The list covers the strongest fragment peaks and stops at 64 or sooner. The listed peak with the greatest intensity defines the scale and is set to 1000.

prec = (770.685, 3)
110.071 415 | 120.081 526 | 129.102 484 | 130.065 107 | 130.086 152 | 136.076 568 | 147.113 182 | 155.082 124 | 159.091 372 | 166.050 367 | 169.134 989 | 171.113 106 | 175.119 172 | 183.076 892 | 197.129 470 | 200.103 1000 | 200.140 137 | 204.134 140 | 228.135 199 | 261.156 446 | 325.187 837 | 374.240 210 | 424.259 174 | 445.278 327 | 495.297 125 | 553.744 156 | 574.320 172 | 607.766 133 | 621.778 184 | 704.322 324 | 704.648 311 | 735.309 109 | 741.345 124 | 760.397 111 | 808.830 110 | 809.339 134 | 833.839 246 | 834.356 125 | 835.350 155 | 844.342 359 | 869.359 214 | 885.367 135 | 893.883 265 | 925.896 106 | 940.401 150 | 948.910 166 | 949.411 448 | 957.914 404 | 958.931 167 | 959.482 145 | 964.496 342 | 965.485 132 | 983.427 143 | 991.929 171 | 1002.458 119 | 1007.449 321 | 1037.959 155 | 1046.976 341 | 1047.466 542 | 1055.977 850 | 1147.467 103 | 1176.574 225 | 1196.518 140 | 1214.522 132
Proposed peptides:
1. AQPVQVAEGSEPDGFWEALGGK + a potassium ion in place of a proton (+37.956 Da) (site open): 0.90
Species: Homo sapiens
Marked peaks:
110.071 415 [?] | 120.081 526 [imm F] | 129.102 484 [y1-H2O] | 130.065 107 [?] | 130.086 152 [y1-NH3] | 136.076 568 [?] | 147.113 182 [y1] | 155.082 124 [?] | 159.091 372 [imm W] | 166.050 367 [?] | 169.134 989 [int PV-CO] | 171.113 106 [int VA] | 175.119 172 [?] | 183.076 892 [b2-NH3] | 197.129 470 [int PV] | 200.103 1000 [b2] | 200.140 137 [int VQ-CO] | 204.134 140 [y2] | 228.135 199 [int VQ] | 261.156 446 [y3] | 325.187 837 [int QPV] | 374.240 210 [y4] | 424.259 174 [?] | 445.278 327 [y5] | 495.297 125 [?] | 553.744 156 [?] | 574.320 172 [y6] | 607.766 133 [y11(2+)] | 621.778 184 [?] | 704.322 324 [y20(3+)] | 704.648 311 [?] | 735.309 109 [y14-H2O(2+)] | 741.345 124 [?] | 760.397 111 [y7] | 808.830 110 [y15(2+)] | 809.339 134 [y15(2+)+i] | 833.839 246 [?] | 834.356 125 [?] | 835.350 155 [y16-H2O(2+)] | 844.342 359 [y16(2+)] | 869.359 214 [?] | 885.367 135 [y17-NH3(2+)] | 893.883 265 [y17(2+)] | 925.896 106 [?] | 940.401 150 [?] | 948.910 166 [y18-H2O(2+)] | 949.411 448 [y18-NH3(2+)] | 957.914 404 [y18(2+)] | 958.931 167 [?] | 959.482 145 [?] | 964.496 342 [y9] | 965.485 132 [?] | 983.427 143 [?] | 991.929 171 [?] | 1002.458 119 [?] | 1007.449 321 [y19(2+)] | 1037.959 155 [?] | 1046.976 341 [y20-H2O(2+)] | 1047.466 542 [y20-NH3(2+)] | 1055.977 850 [y20(2+)] | 1147.467 103 [?] | 1176.574 225 [?] | 1196.518 140 [y11-H2O] | 1214.522 132 [y11]

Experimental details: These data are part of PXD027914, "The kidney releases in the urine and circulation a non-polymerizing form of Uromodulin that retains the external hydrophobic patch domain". The sample derives from Homo sapiens. Experimental condition: material: urine; method: Orbitrap Exploris 480, FAIMS 3 compensation voltages, 180 min gradient. Enzymatic digestion was performed using trypsin. Fragmentation was done with HCD.